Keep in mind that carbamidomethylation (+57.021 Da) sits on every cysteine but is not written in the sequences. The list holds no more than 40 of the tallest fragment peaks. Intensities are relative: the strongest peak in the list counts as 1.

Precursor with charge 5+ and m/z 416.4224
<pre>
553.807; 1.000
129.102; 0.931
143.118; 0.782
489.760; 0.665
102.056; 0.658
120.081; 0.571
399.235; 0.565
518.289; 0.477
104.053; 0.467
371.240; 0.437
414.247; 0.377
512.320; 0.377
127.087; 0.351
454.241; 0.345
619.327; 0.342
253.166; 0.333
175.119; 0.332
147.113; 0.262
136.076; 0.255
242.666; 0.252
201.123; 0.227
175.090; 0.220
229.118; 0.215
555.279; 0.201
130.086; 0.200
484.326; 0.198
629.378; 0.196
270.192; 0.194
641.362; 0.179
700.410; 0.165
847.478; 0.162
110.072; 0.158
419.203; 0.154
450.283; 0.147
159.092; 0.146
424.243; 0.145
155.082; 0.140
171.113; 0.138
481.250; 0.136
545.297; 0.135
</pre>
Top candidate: IRELEEAMAGERDKFRK, 99%
PTMs: none
Formula: C88H148N28O28S
Theoretical neutral mass: 2077.0739 Da
Bonds covered: 9 of 16
Protein: Lamin-B2 (LMNB2, Q03252)
Organism: Homo sapiens
Neutral mass: 2077.076 Da
Stretches of unproven order: I1-R2, E6-A7, G10-K14, F15-R16
Explained peaks: [(102.056, "immonium E"), (104.053, "immonium M"), (120.081, "immonium F"), (127.087, "b2-NH3^2"), (129.102, "y1-H2O"), (130.086, "y1-NH3"), (147.113, "y1"), (253.166, "b2-NH3"), (270.192, "b2"), (371.240, "a3"), (399.235, "b3"), (450.283, "y3"), (484.326, "a4"), (512.320, "b4"), (518.289, "y8^2"), (545.297, "y9-NH3^2"), (553.807, "y9^2"), (619.327, "y10^2"), (641.362, "b5")]

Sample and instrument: Taxon: Homo sapiens. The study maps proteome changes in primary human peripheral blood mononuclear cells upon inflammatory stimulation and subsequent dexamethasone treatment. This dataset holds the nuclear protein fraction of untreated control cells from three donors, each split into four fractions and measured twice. Experimental condition: material: peripheral blood mononuclear cells; treatment: untreated control; extract: nuclear proteins; method: Q Exactive LC-MS/MS. Enzymatic digestion was performed using trypsin. How were the ions fragmented? By HCD.